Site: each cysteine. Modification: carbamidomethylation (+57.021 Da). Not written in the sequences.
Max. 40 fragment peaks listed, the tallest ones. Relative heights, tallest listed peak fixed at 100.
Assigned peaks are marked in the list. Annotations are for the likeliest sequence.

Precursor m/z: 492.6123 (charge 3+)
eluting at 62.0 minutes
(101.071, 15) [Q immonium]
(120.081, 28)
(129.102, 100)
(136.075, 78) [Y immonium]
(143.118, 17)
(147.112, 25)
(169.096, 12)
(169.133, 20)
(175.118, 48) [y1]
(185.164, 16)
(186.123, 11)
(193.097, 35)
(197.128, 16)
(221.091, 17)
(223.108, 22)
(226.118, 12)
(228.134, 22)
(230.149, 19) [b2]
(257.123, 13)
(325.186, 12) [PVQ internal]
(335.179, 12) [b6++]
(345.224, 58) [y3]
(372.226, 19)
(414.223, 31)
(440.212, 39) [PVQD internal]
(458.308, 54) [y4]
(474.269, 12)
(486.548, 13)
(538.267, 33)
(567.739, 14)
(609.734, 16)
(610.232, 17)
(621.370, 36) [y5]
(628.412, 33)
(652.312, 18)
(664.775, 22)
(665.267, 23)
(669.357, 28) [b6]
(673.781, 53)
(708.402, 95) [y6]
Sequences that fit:
  TKPVQDVSYLGLR, very high
Modified residues: none
Chemical formula: C66H110N18O20
Theoretical neutral mass: 1474.8144 Da
Error: +0.5 ppm
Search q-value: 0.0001
Species: Marchantia polymorpha

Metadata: Taxonomy: Marchantia polymorpha. Sample details: run type: fraction series; material: thallus with rhizoids; pooled conditions: Tak-1, Tak-2, Mpfer-1, Mpmri-1; extract: strong cation exchange fractionation; fraction: SCX fraction 8. Digestion protease: trypsin. Note that the data were acquired on Q Exactive Plus with HCD fragmentation.